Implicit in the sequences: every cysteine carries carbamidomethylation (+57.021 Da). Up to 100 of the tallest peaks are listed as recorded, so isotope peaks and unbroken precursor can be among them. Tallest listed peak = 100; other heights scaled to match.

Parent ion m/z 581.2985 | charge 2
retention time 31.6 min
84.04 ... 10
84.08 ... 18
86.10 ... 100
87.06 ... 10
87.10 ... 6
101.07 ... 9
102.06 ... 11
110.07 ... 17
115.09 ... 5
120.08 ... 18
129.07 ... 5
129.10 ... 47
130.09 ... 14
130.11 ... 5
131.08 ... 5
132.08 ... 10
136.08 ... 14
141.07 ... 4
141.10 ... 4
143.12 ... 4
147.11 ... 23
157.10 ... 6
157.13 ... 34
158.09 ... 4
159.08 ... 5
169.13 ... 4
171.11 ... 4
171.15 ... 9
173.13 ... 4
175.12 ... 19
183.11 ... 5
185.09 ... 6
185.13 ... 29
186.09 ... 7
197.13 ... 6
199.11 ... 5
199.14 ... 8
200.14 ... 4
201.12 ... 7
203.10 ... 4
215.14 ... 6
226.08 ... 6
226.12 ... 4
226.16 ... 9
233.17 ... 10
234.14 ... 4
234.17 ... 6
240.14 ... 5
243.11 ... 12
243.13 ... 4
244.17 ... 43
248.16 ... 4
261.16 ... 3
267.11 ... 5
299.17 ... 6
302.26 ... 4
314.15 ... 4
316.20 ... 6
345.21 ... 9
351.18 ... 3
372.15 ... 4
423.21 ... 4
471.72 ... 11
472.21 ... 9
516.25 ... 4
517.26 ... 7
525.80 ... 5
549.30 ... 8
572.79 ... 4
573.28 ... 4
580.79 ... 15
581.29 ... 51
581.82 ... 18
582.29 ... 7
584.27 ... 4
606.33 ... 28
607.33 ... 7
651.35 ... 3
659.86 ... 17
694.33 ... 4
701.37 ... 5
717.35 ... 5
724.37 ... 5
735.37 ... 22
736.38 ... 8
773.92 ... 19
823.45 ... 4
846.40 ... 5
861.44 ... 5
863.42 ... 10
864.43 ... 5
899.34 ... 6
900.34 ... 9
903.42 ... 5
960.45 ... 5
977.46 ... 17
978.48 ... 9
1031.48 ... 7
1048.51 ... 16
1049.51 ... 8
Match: IANQEGGFTPK
Probability correct: 99%
PTMs: none; Theoretical neutral mass: 1160.5826 Da; Mass error: -0.1 ppm; Matched intensity: 56%; Bonds covered: 9 of 10; Species: Ectocarpus siliculosus; Measured neutral mass: 1160.582 Da
Matched peaks: 86.10: Imm-L/I | 129.10: y1-H2O | 244.17: y2 | 157.13: a2 | 185.13: b2 | 606.33: y6 | 147.11: y1 | 735.37: y7 | 84.08: Imm-K-NH3 | 120.08: Imm-F | 977.46: y9 | 1048.51: y10 | 130.09: y1-NH3 | 243.11: internal NQ | 102.06: Imm-E | 84.04: Imm-E-H2O | 863.42: y8 | 87.06: Imm-N | 226.16: y2-H2O | 345.21: y3 | 101.07: Imm-Q | 1049.51: y10 M+1 | 549.30: y5 | 1031.48: y10-NH3 | 186.09: internal AN | 607.33: y6 M+1 | 87.10: Imm-L/I M+1 | 299.17: b3 | 846.40: y8-NH3 | 960.45: y9-NH3 | 130.11: y1-H2O M+1 | 199.11: internal TP | 864.43: y8 M+1 | 717.35: y7-H2O | 158.09: internal AN-CO | 423.21: y8-H2O^2 | 572.79: parent-NH3^2 | 314.15: internal ANQ | 171.11: internal TP-CO | 372.15: internal NQE

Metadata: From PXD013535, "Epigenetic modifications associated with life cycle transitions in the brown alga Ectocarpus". The sample was obtained from Ectocarpus siliculosus. Experimental condition: strain: Ec32; material: histones from isolated nuclei; extract: acid-extracted histones, SDS-PAGE gel band, protease digest. Protease: trypsin. Fragmentation by HCD; spectra measured on Q Exactive HF-X.